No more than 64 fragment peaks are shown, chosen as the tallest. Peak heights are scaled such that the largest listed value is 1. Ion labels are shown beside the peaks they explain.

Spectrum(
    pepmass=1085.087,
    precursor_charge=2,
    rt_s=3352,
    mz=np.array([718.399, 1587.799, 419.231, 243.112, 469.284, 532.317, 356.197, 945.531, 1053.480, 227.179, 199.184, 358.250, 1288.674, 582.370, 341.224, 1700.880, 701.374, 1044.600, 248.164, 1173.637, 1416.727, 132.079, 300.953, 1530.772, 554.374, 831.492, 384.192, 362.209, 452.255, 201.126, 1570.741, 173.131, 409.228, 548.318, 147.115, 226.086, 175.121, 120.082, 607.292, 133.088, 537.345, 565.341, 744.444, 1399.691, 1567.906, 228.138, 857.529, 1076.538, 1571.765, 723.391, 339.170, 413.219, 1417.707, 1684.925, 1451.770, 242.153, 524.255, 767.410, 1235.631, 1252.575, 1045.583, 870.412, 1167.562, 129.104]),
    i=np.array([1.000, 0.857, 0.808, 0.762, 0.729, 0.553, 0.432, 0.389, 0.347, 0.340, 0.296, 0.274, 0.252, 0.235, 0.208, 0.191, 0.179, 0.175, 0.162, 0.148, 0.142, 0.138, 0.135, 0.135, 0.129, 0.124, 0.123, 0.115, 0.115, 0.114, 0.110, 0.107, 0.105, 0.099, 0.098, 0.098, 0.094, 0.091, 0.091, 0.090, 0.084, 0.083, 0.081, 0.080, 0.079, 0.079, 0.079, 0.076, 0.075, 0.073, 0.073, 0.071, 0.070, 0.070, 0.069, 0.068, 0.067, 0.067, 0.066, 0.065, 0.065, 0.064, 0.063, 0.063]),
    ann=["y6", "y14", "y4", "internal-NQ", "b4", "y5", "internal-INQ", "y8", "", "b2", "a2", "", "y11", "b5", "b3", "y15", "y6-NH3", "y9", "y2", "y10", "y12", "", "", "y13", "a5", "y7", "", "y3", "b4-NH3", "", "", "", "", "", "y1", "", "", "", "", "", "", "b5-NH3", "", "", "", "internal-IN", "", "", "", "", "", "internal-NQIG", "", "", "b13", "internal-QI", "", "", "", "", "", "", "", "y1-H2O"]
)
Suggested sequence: LINQIGNQDEVNIWLGNTK, 0.99
Chemical formula: C95H153N27O31; Matched intensity: 73%; Measured neutral mass: 2168.159 Da; Order not fixed by the main ion series: none

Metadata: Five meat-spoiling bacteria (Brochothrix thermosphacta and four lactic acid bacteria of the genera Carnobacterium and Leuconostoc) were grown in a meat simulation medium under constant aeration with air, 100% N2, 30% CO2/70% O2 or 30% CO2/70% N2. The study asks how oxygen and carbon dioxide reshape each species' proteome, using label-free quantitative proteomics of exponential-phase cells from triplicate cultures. Proteolysis: trypsin. Fragmentation: HCD; instrument: Q Exactive HF-X.